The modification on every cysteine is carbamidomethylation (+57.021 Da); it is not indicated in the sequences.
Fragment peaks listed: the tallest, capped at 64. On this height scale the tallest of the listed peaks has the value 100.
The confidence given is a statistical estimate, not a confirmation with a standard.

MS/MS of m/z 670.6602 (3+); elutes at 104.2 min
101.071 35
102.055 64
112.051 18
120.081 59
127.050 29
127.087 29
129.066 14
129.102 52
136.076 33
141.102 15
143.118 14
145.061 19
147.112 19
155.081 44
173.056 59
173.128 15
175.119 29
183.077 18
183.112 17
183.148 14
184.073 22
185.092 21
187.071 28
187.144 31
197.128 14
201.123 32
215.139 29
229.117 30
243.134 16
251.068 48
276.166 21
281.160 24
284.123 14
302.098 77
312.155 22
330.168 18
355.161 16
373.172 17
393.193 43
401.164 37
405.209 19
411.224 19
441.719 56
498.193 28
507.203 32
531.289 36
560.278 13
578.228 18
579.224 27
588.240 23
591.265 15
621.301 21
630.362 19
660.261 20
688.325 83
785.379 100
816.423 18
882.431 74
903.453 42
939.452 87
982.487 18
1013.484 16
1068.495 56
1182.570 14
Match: GDEVVDLTIEGPPPADETR [0.99]
Mass error: -0.1 ppm
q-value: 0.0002
Source protein: Sm protein B (D9Q98_002004, A0A9D4Z0B7)
Precursor neutral mass: 2008.959 Da
Assignments: [(175.119, "y1"), (276.166, "y2"), (405.209, "y3"), (688.325, "y6"), (785.379, "y7"), (393.193, "y7^2"), (882.431, "y8"), (441.719, "y8^2"), (939.452, "y9"), (1068.495, "y10"), (173.056, "b2"), (302.098, "b3"), (401.164, "b4"), (145.061, "a2"), (373.172, "a4"), (284.123, "internal EGP"), (312.155, "internal DLT-18"), (330.168, "internal DLT"), (102.055, "imm E")]

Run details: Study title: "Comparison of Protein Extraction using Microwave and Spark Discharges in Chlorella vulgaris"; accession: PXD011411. organism=Chlorella vulgaris. Sample details: material: whole cells; treatment: spark discharge; extract: pellet; time: directly processed. Protease: trypsin. Setup: Q Exactive, HCD.